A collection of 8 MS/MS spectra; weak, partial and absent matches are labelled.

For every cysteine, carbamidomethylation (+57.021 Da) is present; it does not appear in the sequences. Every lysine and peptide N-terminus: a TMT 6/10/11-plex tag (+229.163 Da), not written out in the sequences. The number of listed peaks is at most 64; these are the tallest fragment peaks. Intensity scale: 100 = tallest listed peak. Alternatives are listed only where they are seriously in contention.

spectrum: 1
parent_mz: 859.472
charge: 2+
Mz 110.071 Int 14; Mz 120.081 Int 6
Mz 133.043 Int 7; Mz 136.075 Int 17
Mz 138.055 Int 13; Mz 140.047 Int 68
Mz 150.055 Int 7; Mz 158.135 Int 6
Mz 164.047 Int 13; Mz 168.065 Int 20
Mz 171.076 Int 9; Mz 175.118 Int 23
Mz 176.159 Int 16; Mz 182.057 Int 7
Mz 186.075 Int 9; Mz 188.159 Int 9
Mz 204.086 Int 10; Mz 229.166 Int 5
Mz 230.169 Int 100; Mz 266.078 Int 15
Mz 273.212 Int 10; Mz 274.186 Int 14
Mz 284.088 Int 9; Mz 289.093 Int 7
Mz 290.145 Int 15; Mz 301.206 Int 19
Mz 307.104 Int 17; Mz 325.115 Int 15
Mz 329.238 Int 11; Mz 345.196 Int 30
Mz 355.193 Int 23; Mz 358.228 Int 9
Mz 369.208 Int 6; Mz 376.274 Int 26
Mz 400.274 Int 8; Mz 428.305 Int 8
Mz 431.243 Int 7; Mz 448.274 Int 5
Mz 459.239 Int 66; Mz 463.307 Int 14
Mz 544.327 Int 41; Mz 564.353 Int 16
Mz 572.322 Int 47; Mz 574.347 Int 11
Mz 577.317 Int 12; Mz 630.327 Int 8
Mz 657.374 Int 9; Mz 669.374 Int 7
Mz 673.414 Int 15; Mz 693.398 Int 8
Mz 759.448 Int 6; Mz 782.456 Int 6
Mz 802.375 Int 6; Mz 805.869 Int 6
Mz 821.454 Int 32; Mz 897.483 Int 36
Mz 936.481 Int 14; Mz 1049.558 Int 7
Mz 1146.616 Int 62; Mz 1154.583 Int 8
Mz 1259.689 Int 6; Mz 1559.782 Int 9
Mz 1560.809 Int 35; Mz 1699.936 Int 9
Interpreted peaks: 376.274 -> y1 +K; 463.307 -> y2 +S; 564.353 -> y3 +T; 693.398 -> y4 +E; 821.454 -> y5 +Q; 936.481 -> y6 +D; 1049.558 -> y7 +L; 1146.616 -> y8 +P; 1259.689 -> y9 +L; 345.196 -> b1 +N(+0.98); 459.239 -> b2 +N; 572.322 -> b3 +L; 669.374 -> b4 +P; 782.456 -> b5 +L; 897.483 -> b6 +D; 1154.583 -> b8 +QE; 431.243 -> a2; 544.327 -> a3; 230.169 -> whole tag
Best candidate: N(+0.98)NLPLDQETSK (confidence 98%)

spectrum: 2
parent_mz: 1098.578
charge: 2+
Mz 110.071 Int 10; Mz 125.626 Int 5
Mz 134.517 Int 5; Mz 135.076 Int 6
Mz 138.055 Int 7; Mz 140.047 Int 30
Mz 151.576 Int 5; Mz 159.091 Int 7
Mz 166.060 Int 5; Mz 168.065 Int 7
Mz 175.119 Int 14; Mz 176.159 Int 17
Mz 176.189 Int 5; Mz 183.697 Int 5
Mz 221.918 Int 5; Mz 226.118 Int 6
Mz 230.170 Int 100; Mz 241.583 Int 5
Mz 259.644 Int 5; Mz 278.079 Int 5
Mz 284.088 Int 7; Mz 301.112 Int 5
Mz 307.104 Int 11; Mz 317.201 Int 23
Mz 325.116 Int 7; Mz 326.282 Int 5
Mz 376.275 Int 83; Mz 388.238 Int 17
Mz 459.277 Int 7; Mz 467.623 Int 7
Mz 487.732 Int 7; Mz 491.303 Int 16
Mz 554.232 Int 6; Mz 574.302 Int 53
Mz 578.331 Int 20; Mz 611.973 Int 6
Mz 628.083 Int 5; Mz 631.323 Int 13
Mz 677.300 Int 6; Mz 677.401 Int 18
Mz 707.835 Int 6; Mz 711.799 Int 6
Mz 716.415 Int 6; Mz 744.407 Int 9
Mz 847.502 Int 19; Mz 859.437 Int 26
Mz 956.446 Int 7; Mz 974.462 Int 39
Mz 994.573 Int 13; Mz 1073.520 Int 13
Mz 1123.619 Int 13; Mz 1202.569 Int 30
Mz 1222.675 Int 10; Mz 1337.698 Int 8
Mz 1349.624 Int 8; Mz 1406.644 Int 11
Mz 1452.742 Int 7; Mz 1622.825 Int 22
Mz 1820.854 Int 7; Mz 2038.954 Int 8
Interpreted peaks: 376.275 -> y1 +K; 491.303 -> y2 +D; 578.331 -> y3 +S; 677.401 -> y4 +V; 847.502 -> y6 +GI; 994.573 -> y7 +F; 1123.619 -> y8 +E; 1222.675 -> y9 +V; 1337.698 -> y10 +D; 1452.742 -> y11 +D; 1622.825 -> y13 +GI; 317.201 -> b1 +S; 388.238 -> b2 +A; 459.277 -> b3 +A; 574.302 -> b4 +D; 631.323 -> b5 +G; 744.407 -> b6 +I; 859.437 -> b7 +D; 974.462 -> b8 +D; 1073.520 -> b9 +V; 1202.569 -> b10 +E; 1349.624 -> b11 +F; 1406.644 -> b12 +G; 1820.854 -> b16; 956.446 -> b8-H2O; 716.415 -> a6; 230.170 -> whole tag
Best candidate: SAADGIDDVEFGIVSDK (confidence 99%)

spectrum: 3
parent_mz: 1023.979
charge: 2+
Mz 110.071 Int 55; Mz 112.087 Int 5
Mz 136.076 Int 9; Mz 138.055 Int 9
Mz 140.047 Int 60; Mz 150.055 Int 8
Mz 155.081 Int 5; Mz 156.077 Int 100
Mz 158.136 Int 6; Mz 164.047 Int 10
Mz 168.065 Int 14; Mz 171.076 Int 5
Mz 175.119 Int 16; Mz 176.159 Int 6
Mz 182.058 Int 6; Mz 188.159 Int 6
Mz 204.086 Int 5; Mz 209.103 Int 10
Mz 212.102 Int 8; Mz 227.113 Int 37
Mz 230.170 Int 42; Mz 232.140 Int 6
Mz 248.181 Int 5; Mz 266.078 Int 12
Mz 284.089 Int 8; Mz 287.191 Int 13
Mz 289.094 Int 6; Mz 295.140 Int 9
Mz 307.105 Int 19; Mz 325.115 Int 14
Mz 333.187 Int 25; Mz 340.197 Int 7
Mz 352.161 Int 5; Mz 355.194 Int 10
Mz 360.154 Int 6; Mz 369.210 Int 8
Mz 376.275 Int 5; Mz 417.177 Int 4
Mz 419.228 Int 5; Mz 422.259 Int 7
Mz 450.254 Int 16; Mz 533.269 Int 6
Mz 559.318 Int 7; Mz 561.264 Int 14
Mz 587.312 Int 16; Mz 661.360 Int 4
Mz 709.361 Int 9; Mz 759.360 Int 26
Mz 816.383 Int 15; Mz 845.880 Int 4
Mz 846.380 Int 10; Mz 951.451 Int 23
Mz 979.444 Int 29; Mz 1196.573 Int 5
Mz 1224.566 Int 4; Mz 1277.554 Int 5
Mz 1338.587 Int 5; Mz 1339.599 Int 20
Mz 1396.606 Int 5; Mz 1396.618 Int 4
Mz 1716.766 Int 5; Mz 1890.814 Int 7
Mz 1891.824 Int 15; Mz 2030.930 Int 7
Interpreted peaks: 175.119 -> y1 +R; 232.140 -> y2 +G; 333.187 -> y3 +T; 287.191 -> b1 +G; 561.264 -> b3 +CN; 419.228 -> a2; 533.269 -> a3; 112.087 -> imm(R-NH3); 230.170 -> whole tag
Best candidate: GCNPLGTIGECNPDTGR (confidence 60%)

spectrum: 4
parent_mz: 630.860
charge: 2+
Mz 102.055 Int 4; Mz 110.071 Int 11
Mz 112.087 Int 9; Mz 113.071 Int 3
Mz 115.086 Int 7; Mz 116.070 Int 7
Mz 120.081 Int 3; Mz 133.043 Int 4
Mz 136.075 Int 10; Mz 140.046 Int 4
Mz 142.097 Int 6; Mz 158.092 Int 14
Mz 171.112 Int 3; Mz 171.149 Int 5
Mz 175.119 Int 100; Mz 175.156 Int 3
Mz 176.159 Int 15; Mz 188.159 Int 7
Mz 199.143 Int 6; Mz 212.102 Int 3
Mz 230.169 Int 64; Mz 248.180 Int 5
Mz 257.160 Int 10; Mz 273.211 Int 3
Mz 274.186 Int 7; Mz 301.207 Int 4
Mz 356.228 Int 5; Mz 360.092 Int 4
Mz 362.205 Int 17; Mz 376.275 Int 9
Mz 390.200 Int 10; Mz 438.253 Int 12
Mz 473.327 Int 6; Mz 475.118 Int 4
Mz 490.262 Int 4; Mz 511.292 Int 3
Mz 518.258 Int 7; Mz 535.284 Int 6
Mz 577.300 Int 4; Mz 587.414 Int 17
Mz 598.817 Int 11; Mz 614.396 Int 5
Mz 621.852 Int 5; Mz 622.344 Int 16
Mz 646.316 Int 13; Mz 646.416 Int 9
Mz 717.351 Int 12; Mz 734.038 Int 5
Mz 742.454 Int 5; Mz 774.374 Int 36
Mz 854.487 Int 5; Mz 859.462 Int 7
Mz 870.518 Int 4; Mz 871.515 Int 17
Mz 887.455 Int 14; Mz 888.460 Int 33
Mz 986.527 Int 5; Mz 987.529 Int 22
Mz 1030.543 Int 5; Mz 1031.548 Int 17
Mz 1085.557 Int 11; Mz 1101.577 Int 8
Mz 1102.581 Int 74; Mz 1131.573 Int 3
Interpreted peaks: 175.119 -> y1 +R; 274.186 -> y2 +V; 614.396 -> y6; 742.454 -> y7 +Q; 870.518 -> y8 +Q; 390.200 -> b1 +C; 518.258 -> b2 +Q; 646.316 -> b3 +Q; 717.351 -> b4 +A; 774.374 -> b5 +G; 887.455 -> b6 +I; 986.527 -> b7 +V; 158.092 -> y1-NH3; 257.160 -> y2-NH3; 356.228 -> y3-NH3; 362.205 -> a1; 490.262 -> a2; 859.462 -> a6; 112.087 -> imm(R-NH3); 133.043 -> imm(C(cam)); 230.169 -> whole tag; 871.515 -> y8+i; 888.460 -> b6+i; 987.529 -> b7+i
Best candidate: CQQAGIVVR selected as M+1 (confidence 99%)

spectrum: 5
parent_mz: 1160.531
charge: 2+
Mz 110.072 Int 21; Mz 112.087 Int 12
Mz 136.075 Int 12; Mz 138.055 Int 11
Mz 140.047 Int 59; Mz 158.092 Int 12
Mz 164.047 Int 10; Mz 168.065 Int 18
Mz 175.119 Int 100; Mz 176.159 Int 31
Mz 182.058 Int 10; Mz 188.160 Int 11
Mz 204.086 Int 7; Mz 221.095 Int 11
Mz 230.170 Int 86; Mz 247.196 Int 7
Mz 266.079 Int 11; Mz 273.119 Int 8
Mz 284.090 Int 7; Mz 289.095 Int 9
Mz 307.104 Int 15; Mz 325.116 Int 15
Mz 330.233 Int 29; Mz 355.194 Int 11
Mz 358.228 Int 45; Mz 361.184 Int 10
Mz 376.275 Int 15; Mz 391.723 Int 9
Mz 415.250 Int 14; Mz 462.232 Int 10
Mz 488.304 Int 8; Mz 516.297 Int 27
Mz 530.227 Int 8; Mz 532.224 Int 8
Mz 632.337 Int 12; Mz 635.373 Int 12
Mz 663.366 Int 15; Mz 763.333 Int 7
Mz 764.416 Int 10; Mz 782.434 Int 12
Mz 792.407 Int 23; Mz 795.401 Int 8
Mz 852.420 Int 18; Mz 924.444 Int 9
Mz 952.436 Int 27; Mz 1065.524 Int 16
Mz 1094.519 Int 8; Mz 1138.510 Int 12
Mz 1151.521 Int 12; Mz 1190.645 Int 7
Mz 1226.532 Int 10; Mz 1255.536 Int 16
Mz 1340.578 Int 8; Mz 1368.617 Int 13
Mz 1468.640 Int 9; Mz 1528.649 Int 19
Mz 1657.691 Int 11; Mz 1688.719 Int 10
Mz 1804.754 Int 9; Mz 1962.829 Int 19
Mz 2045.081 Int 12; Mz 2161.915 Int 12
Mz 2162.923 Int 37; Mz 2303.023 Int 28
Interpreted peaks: 175.119 -> y1 +R; 361.184 -> y3 +AD; 462.232 -> y4 +T; 632.337 -> y6 +GL; 795.401 -> y7 +Y; 852.420 -> y8 +G; 1255.536 -> y11 +CN(+0.98)Q; 1368.617 -> y12 +I; 1528.649 -> y13 +C; 1657.691 -> y14 +E; 1804.754 -> y15 +F; 1962.829 -> y17 +GT; 358.228 -> b1 +Q; 415.250 -> b2 +G; 516.297 -> b3 +T; 663.366 -> b4 +F; 792.407 -> b5 +E; 952.436 -> b6 +C; 1065.524 -> b7 +I; 1340.578 -> b9 +CN(+0.98); 1468.640 -> b10 +Q; 1688.719 -> b12 +GY; 158.092 -> y1-NH3; 273.119 -> y2-NH3; 330.233 -> a1; 488.304 -> a3; 635.373 -> a4; 764.416 -> a5; 924.444 -> a6; 1151.521 -> prec-H2O²⁺; 112.087 -> imm(R-NH3); 136.075 -> imm(Y); 230.170 -> whole tag
Best candidate: QGTFECICN(+0.98)QGYGLTADR (confidence 80%); alternatively QGTFECICNQ(+0.98)GYGLTADR (confidence 15%)
These differ only in where the modification sits.

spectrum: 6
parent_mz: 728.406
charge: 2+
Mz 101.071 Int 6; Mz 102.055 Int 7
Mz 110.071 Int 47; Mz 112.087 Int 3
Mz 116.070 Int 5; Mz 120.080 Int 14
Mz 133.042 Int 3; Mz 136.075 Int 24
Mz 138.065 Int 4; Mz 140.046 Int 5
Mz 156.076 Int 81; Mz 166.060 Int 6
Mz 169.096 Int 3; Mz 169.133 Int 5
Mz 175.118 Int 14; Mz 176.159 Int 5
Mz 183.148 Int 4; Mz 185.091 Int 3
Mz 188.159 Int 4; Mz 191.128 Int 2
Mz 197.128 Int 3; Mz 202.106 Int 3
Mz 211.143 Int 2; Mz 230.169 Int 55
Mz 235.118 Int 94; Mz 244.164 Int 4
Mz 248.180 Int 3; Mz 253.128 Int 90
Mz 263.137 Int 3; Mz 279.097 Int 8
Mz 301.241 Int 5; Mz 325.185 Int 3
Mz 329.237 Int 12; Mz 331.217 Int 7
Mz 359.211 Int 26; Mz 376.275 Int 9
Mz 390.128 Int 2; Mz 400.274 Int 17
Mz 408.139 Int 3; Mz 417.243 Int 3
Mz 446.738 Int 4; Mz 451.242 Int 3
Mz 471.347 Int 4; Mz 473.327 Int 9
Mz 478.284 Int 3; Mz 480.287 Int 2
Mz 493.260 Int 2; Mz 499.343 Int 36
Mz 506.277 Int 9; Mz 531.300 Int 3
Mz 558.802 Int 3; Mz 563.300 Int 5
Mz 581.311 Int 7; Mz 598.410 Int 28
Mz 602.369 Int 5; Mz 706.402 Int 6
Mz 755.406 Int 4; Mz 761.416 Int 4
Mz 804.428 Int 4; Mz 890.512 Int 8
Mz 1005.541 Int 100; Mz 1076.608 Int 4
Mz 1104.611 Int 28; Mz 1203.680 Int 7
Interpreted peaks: 156.076 -> y1 +H; 253.128 -> y2 +P; 329.237 -> b1 +V; 400.274 -> b2 +A; 499.343 -> b3 +V; 598.410 -> b4 +V; 890.512 -> b6 +EY; 1005.541 -> b7 +D; 1104.611 -> b8 +V; 1203.680 -> b9 +V; 138.065 -> y1-H2O; 235.118 -> y2-H2O; 301.241 -> a1; 471.347 -> a3; 1076.608 -> a8; 169.133 -> int VP-CO; 197.128 -> int VP; 279.097 -> int YD; 390.128 -> int EYD-H2O; 408.139 -> int EYD; 102.055 -> imm(E); 110.071 -> imm(H); 136.075 -> imm(Y); 230.169 -> whole tag
Best candidate: VAVVEYDVVPH (confidence 99%)

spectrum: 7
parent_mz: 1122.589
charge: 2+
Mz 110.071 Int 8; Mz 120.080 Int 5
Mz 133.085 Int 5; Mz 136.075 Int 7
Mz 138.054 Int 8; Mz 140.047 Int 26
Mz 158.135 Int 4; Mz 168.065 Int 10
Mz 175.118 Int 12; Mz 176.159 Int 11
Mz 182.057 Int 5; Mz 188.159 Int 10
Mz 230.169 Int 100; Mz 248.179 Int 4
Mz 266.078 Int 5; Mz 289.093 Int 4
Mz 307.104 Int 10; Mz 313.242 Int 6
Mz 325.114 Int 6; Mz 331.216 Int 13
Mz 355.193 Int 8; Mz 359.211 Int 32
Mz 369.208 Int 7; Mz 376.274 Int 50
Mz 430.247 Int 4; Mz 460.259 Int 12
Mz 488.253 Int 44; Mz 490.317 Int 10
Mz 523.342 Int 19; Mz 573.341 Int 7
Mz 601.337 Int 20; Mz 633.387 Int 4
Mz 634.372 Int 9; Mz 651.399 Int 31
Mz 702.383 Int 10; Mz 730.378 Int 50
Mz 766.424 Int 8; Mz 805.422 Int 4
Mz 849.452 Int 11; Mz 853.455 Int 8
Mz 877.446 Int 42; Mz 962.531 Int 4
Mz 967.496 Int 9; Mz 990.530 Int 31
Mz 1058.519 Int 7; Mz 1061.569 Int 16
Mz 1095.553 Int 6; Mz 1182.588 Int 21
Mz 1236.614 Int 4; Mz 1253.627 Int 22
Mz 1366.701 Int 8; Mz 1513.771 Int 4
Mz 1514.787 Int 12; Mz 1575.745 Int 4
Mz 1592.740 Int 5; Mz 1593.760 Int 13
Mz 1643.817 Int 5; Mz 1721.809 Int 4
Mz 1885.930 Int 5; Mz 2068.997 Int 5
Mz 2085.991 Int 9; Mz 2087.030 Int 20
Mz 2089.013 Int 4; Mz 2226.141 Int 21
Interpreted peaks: 376.274 -> y1 +K; 523.342 -> y2 +F; 651.399 -> y3 +Q; 766.424 -> y4 +D; 853.455 -> y5 +S; 967.496 -> y6 +N; 1095.553 -> y7 +Q; 1182.588 -> y8 +S; 1253.627 -> y9 +A; 1366.701 -> y10 +L; 1513.771 -> y11 +F; 359.211 -> b1 +E; 488.253 -> b2 +E; 601.337 -> b3 +L; 730.378 -> b4 +E; 877.446 -> b5 +F; 990.530 -> b6 +L; 1061.569 -> b7 +A; 633.387 -> y3-H2O; 634.372 -> y3-NH3; 331.216 -> a1; 460.259 -> a2; 573.341 -> a3; 702.383 -> a4; 849.452 -> a5; 962.531 -> a6; 120.080 -> imm(F); 230.169 -> whole tag; 1514.787 -> y11+i
Best candidate: EELEFLASQNSDQFK selected as M+1 (confidence 99%)

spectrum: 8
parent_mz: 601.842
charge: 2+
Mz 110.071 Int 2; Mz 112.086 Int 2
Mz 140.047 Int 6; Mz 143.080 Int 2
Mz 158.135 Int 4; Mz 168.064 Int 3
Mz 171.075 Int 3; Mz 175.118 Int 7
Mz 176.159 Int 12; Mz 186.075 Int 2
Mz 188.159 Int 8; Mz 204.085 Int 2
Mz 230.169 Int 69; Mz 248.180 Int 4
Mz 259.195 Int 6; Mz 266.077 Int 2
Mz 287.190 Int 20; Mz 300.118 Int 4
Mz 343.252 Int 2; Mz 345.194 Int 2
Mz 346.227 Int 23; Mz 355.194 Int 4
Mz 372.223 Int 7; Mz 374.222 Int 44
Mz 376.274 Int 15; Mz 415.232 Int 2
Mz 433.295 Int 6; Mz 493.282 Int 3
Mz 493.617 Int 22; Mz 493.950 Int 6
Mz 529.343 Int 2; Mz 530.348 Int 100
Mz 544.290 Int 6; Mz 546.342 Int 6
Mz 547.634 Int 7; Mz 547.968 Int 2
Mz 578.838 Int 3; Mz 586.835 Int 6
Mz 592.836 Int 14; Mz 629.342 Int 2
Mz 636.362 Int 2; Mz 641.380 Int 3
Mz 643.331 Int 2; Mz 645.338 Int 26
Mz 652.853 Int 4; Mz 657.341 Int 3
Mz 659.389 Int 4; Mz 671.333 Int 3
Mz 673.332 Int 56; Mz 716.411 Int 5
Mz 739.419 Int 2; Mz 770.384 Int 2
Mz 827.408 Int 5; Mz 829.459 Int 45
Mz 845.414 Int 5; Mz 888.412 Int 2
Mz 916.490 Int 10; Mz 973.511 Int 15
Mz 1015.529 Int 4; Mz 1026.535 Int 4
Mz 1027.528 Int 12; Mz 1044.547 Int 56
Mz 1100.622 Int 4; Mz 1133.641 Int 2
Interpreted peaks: 376.274 -> y1 +K; 433.295 -> y2 +G; 530.348 -> y3 +P; 659.389 -> y4 +E; 716.411 -> y5 +G; 829.459 -> y6 +P(+15.99); 415.232 -> y6²⁺; 916.490 -> y7 +S; 287.190 -> b1 +G; 374.222 -> b2 +S; 544.290 -> b4 +P(+15.99)G; 673.332 -> b5 +E; 770.384 -> b6 +P; 827.408 -> b7 +G; 641.380 -> y4-H2O; 259.195 -> a1; 346.227 -> a2; 645.338 -> a5; 592.836 -> prec-H2O²⁺; 143.080 -> int P(+15.99)G-CO; 171.075 -> int P(+15.99)G; 300.118 -> int P(+15.99)GE; 230.169 -> whole tag
Best candidate: GSP(+15.99)GEPGK (confidence 90%)

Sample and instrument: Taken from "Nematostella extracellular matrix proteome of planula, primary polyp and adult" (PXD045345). Biological source: Nematostella vectensis. The enzyme used for digestion was trypsin. Measured on Q Exactive.